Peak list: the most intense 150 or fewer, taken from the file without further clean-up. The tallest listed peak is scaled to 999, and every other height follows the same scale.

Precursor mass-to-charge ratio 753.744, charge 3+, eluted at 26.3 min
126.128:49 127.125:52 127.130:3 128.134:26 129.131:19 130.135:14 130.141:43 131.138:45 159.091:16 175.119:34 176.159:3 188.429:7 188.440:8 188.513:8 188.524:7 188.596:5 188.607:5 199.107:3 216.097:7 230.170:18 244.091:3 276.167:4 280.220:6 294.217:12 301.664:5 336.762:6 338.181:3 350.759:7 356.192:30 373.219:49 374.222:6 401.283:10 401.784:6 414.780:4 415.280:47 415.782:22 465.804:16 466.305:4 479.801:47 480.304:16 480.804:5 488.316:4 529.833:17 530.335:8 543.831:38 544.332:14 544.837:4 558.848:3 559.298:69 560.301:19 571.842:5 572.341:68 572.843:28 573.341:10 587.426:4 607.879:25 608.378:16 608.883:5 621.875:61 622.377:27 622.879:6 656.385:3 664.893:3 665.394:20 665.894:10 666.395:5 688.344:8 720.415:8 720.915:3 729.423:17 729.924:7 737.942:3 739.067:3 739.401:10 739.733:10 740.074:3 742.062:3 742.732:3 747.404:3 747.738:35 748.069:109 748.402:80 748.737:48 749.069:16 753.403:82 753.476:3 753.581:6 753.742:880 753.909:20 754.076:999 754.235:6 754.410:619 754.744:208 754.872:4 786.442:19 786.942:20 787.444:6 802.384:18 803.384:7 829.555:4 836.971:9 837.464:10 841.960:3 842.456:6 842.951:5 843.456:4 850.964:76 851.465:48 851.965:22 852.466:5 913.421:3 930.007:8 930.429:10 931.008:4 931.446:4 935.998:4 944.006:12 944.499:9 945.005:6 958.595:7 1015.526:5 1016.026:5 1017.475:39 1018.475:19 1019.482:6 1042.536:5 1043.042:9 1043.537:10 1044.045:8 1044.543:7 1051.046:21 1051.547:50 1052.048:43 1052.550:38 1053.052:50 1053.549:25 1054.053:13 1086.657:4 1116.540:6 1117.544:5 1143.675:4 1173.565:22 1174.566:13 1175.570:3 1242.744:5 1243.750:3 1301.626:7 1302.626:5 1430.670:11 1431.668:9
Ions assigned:
- y1 +R, 175.119
- y2 +T, 276.167
- y3 +P, 373.219
- y4 +W, 559.298
- y5 +E, 688.344
- y6 +N, 802.384
- y8 +SQ, 1017.475
- y9 +V, 1116.540
- y10 +G, 1173.565
- y11 +Q, 1301.626
- y12 +E, 1430.670
- b1 +(+229.16)-K(+229.16), 587.426
- b1++, 294.217
- b2++ +L, 350.759
- b3 +E, 829.555
- b3++, 415.280
- b4 +E, 958.595
- b4++, 479.801
- b5 +Q, 1086.657
- b5++, 543.831
- b6 +G, 1143.675
- b6++, 572.341
- b7 +V, 1242.744
- b7++, 621.875
- b8++ +S, 665.394
- b9++ +Q, 729.423
- b10++ +N, 786.442
- b11++ +E, 850.964
- b12++ +W, 944.006
- y3-NH3, 356.192
- y7-NH3, 913.421
- b8-H2O++, 656.385
- b9-H2O++, 720.415
- b11-H2O++, 841.960
- b11-NH3++, 842.456
- parent-H2O+++, 747.738
- parent-NH3+++, 748.069
- parent+++, 753.742
- int PT, 199.107
- int SQ, 216.097
- int NE, 244.091
- W immonium, 159.091
- whole tag, 230.170
- reporter, 126.128
- reporter, 127.125
- reporter, 127.130
- reporter, 128.134
- reporter, 129.131
- reporter, 130.135
- reporter, 130.141
- reporter, 131.138
- y3 isotope, 374.222
- b3++ isotope, 415.782
- b4++ isotope, 480.304
- b4++ 2nd isotope, 480.804
- b5++ isotope, 544.332
- b5++ 2nd isotope, 544.837
- y4 isotope, 560.301
- b6++ isotope, 572.843
- b6++ 2nd isotope, 573.341
- b7++ isotope, 622.377
- b7++ 2nd isotope, 622.879
- b8++ isotope, 665.894
- b8++ 2nd isotope, 666.395
- b9-H2O++ isotope, 720.915
- b9++ isotope, 729.924
- parent-NH3+++ isotope, 748.402
- parent-NH3+++ 2nd isotope, 748.737
- parent-NH3+++ 3rd isotope, 749.069
- parent+++ isotope, 754.076
- parent+++ 2nd isotope, 754.410
- parent+++ 3rd isotope, 754.744
- b10++ isotope, 786.942
- b10++ 2nd isotope, 787.444
- y6 isotope, 803.384
- b11-NH3++ isotope, 842.951
- b11-NH3++ 2nd isotope, 843.456
- b11++ isotope, 851.465
- b11++ 2nd isotope, 851.965
- b11++ 3rd isotope, 852.466
- b12++ isotope, 944.499
- b12++ 2nd isotope, 945.005
- y8 isotope, 1018.475
- y8 2nd isotope, 1019.482
- y9 isotope, 1117.544
- y10 isotope, 1174.566
- y10 2nd isotope, 1175.570
- b7 isotope, 1243.750
- y11 isotope, 1302.626
- y12 isotope, 1431.668
Top hit: (+229.16)-K(+229.16)LEEQGVSQNEWPTR
Chance of being right: 99%
Modifications: a TMT 6/10/11-plex tag on the N-terminus and a TMT 6/10/11-plex tag on K1 | Elemental formula: C93[13C]8H161N25[15N]2O31 | Monoisotopic mass: 2258.2061 Da | Bond coverage: 14 of 14 | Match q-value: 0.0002 | Protein: Type I-E CRISPR-associated protein Cas6/Cse3/CasE (cas6e, A0ABX6NEJ7) | Species: Oceanidesulfovibrio marinus | Precursor neutral mass: 2258.210 Da

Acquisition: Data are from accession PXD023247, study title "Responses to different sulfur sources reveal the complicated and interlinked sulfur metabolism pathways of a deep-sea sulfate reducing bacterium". Taxon: Oceanidesulfovibrio marinus. Experimental condition: run type: fraction series; strain: CS1; material: cells. Digestion of the proteins employed trypsin. Spectra were recorded on Q Exactive Plus using HCD fragmentation.